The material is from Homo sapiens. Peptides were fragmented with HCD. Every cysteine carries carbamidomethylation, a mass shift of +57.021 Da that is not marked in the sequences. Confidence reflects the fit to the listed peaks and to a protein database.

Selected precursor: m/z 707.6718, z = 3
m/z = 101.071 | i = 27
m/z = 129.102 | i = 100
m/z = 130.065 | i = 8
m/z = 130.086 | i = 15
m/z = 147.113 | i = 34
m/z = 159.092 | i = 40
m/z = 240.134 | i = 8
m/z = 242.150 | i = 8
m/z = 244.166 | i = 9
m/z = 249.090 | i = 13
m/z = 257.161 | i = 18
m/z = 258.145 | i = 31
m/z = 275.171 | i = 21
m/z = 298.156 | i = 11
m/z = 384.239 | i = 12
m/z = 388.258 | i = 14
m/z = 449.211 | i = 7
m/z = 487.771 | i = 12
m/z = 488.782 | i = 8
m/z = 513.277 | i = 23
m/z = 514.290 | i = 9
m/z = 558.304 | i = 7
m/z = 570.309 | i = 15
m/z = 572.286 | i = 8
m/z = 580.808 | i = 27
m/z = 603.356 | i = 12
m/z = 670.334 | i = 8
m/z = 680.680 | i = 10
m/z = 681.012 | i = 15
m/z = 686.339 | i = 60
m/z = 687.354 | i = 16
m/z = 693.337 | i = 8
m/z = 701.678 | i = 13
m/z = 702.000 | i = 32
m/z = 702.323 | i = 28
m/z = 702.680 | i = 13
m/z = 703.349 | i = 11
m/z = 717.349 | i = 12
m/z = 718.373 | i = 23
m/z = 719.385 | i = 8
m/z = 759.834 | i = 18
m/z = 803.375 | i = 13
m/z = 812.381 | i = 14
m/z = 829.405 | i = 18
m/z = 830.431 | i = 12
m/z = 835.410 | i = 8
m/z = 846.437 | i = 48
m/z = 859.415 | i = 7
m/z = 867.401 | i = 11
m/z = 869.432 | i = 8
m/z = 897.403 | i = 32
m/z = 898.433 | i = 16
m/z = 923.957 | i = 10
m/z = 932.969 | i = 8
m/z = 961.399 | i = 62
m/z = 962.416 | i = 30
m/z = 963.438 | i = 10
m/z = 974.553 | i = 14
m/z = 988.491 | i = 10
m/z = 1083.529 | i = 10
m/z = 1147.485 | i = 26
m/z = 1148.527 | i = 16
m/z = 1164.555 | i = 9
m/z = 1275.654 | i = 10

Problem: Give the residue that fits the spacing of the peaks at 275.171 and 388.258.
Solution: The step is 113.087; leucine or isoleucine (L/I) has residue mass 113.084 and matches it.

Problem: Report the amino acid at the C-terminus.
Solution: Lysine, K.

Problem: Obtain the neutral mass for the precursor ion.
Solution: First m/z − 1.00728, then × 3: 2119.994 Da.

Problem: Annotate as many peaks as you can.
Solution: 101.071 Q immonium, 129.102 y1-H2O, 130.086 y1-NH3, 147.113 y1, 159.092 W immonium, 242.150 int(QL), 257.161 y2-H2O, 258.145 y2-NH3, 275.171 y2, 384.239 b3, 388.258 y3, 487.771 y8^2+, 513.277 b4, 570.309 b5, 572.286 y9-NH3^2+, 580.808 y9^2+, 603.356 y5, 686.339 parent-CH4SO^3+, 701.678 parent-H2O^3+, 702.000 parent-NH3^3+, 702.323 b11^2+, 717.349 b6, 718.373 y6, 759.834 b12^2+, 829.405 y7-NH3, 846.437 y7, 897.403 b8-CH4SO, 961.399 b8, 1147.485 b9, 1275.654 y10

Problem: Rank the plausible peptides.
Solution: RQVEGM[Oxidation]EDWKQDSQLQK [0.99]

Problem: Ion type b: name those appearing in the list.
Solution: b3, b4, b5, b6, b8, b9, b11 and b12.

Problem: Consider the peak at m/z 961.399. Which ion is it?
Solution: That's b8 at m/z 961.399, in other words the first 8 residues (RQVEGMED), charge 1+.

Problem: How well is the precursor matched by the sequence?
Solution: That is an error of -1.0 ppm, since the calculated m/z is 707.6725.

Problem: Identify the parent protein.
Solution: Zinc-alpha-2-glycoprotein (AZGP1, P25311), residues 75 to 91.